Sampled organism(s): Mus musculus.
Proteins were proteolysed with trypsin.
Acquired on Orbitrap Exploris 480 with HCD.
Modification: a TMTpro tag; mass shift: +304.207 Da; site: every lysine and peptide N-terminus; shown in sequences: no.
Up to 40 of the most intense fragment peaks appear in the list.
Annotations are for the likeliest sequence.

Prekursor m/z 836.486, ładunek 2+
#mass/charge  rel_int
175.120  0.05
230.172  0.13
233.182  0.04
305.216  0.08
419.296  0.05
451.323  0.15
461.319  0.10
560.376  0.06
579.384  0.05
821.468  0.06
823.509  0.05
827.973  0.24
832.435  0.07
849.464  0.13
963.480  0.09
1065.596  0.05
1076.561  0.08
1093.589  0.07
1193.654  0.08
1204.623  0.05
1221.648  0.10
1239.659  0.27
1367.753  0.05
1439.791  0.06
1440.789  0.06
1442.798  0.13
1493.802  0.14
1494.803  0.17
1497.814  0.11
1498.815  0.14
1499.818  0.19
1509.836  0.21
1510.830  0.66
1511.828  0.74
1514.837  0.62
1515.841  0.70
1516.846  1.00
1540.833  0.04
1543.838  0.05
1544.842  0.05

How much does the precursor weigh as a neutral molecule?
1670.957 Da. Working: subtract the proton mass 1.00728 from the m/z, then multiply by 2.

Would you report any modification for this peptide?
No modification to report.

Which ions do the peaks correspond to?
{"305.22": "intact tag", "451.32": "y1", "461.32": "b1", "579.38": "y2", "821.47": "a4", "823.51": "y4", "827.97": "parent-NH3++", "832.44": "b4-NH3", "849.46": "b4", "963.48": "b5-NH3", "1065.60": "a6", "1076.56": "b6-NH3", "1093.59": "b6", "1193.65": "a7", "1204.62": "b7-NH3", "1221.65": "b7"}

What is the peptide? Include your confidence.
RMQEMLQK
How sure: high, 99%
Lower-ranked matches: none close

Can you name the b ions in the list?
b1, b4, b6 and b7.

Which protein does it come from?
Septin-5 (Septin5, Q9Z2Q6), residues 354 to 361.

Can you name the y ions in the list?
y1, y2 and y4.

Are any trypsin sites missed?
Yes, 1: after R1.